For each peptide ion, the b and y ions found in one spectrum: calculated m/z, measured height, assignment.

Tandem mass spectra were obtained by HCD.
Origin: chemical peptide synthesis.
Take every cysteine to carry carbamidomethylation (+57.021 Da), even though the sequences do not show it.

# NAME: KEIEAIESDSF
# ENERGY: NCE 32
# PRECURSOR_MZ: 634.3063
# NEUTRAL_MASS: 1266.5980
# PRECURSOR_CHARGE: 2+
m/z | I [%] | Annotation
----- | ----- | -----
166.086 | 100 | y1
253.118 | 72 | y2
258.145 | 13 | b2
342.700 | 1 | b6²⁺
368.145 | 4 | y3
371.229 | 22 | b3
450.737 | 1 | b8²⁺
455.177 | 3 | y4
500.271 | 18 | b4
551.767 | 2 | b10²⁺
571.309 | 57 | b5
684.393 | 64 | b6
697.304 | 2 | y6
813.435 | 33 | b7
900.467 | 10 | b8
1015.494 | 38 | b9
1102.526 | 14 | b10

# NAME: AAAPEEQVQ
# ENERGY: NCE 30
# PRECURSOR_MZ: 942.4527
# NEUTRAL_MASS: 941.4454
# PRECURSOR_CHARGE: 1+
m/z | I [%] | Annotation
----- | ----- | -----
147.076 | 36 | y1
246.145 | 24 | y2
311.171 | 10 | b4
374.203 | 18 | y3
440.214 | 10 | b5
569.257 | 25 | b6
697.315 | 33 | b7
729.341 | 100 | y6
796.384 | 24 | b8
800.378 | 27 | y7

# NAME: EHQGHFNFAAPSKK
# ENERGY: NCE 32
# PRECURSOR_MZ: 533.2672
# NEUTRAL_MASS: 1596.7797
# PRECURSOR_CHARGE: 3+
m/z | I [%] | Annotation
----- | ----- | -----
147.113 | 41 | y1
230.150 | 8 | y4²⁺
265.668 | 4 | y5²⁺
267.109 | 52 | b2
275.208 | 16 | y2
295.128 | 11 | b5²⁺
301.187 | 2 | y6²⁺
362.240 | 11 | y3
368.662 | 10 | b6²⁺
374.721 | 4 | y7²⁺
395.167 | 11 | b3
425.683 | 40 | b7²⁺
431.743 | 4 | y8²⁺
452.189 | 3 | b4
459.293 | 100 | y4
499.217 | 28 | b8²⁺
505.277 | 6 | y9²⁺
530.330 | 61 | y5
534.736 | 20 | b9²⁺
570.255 | 13 | b10²⁺
573.806 | 11 | y10²⁺
589.248 | 28 | b5
601.367 | 64 | y6
602.317 | 14 | y11²⁺
618.781 | 2 | b11²⁺
666.346 | 19 | y12²⁺
726.344 | 4 | b13²⁺
734.876 | 2 | y13²⁺
736.316 | 5 | b6
748.435 | 35 | y7
850.359 | 9 | b7
862.478 | 33 | y8
997.427 | 3 | b8
1009.547 | 12 | y9
1068.465 | 5 | b9
1139.502 | 9 | b10

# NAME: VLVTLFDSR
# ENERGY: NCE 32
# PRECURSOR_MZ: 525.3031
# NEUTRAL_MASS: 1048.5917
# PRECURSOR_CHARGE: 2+
m/z | I [%] | Annotation
----- | ----- | -----
175.119 | 6 | y1
213.160 | 89 | b2
262.151 | 44 | y2
312.228 | 7 | b3
319.169 | 2 | y5²⁺
377.178 | 6 | y3
413.276 | 4 | b4
524.246 | 29 | y4
637.330 | 33 | y5
738.378 | 92 | y6
837.446 | 100 | y7
950.531 | 9 | y8